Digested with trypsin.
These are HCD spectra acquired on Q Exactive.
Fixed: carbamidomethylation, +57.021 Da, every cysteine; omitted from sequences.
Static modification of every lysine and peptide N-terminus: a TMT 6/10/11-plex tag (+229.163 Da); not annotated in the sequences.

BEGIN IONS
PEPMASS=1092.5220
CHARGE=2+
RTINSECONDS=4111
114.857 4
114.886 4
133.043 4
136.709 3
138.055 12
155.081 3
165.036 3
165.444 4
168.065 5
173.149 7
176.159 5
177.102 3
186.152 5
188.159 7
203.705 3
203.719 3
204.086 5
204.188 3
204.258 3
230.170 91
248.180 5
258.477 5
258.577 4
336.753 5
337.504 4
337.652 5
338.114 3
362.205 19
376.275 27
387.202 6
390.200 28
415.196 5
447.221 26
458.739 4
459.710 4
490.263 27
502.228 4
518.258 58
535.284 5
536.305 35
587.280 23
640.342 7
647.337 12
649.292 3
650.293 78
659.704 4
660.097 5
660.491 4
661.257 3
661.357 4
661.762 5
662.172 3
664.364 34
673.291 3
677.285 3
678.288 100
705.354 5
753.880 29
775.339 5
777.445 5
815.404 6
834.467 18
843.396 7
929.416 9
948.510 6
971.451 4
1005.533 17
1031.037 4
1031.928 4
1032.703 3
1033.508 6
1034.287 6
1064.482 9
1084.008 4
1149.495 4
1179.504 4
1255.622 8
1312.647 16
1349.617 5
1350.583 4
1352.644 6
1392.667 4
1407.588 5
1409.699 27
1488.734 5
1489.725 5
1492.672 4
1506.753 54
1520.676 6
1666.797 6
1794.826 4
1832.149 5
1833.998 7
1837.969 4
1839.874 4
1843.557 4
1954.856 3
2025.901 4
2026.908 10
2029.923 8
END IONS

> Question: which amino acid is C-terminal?
K, lysine.

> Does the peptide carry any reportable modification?
Negative.

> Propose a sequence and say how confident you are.
CGACPPGYSGNGIQCK (prob. 0.99)

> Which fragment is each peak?
133.043: immonium C(cam); 155.081: int(PG); 230.170: intact tag; 362.205: a1; 376.275: y1; 390.200: b1; 415.196: int(PPGY); 447.221: b2; 490.263: a3; 502.228: int(PPGYS); 518.258: b3; 536.305: y2; 647.337: y3-NH3; 650.293: a4; 664.364: y3; 678.288: b4; 705.354: y11++; 753.880: y12++; 775.339: b5; 777.445: y4; 834.467: y5; 929.416: b7; 948.510: y6; 1005.533: y7; 1084.008: p-NH3++; 1179.504: b9; 1255.622: y9; 1312.647: y10; 1350.583: b11; 1392.667: y11-NH3; 1407.588: b12; 1409.699: y11; 1488.734: y12-H2O; 1489.725: y12-NH3; 1506.753: y12; 1520.676: b13; 1666.797: y13; 1794.826: y15

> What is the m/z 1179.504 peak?
The signal at m/z 1179.504 is annotated b9: the first 9 residues (CGACPPGYS), charge 1+.

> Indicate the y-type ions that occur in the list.
y1, y2, y3, y4, y5, y6, y7, y9, y10, y11, y12, y13 and y15.

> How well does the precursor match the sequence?
Expected m/z 1092.5237; deviation -1.5 ppm.

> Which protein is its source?
Thrombospondin-1 (Thbs1, P35441), residues 572 to 587.